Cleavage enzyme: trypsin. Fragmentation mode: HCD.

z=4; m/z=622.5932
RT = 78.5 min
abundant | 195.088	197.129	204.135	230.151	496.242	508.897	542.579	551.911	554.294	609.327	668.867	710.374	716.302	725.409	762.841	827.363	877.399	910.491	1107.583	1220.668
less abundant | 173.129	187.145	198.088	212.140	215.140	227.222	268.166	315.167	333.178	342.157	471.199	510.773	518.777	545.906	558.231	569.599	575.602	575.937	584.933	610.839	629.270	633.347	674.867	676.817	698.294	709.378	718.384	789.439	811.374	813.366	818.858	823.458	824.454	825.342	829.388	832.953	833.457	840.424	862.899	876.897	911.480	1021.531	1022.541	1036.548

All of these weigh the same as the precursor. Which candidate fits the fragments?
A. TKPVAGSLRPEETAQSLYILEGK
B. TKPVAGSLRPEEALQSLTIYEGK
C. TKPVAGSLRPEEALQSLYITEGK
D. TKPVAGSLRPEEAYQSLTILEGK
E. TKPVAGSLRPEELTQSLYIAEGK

B, namely TKPVAGSLRPEEALQSLTIYEGK.

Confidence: 99%
Peak labels: 204.14 [y2] | 212.14 [b2-H2O] | 230.15 [b2] | 268.17 [int. PVA] | 315.17 [y3-H2O] | 333.18 [y3] | 496.24 [y4] | 510.77 [y9-H2O^2] | 609.33 [y5] | 633.35 [b12^2] | 668.87 [b13^2] | 710.37 [y6] | 725.41 [b14^2] | 789.44 [b15^2] | 823.46 [y7] | 832.95 [b16^2] | 833.46 [b16^2 13C] | 910.49 [y8] | 1021.53 [y9-NH3] | 1022.54 [y19-H2O^2]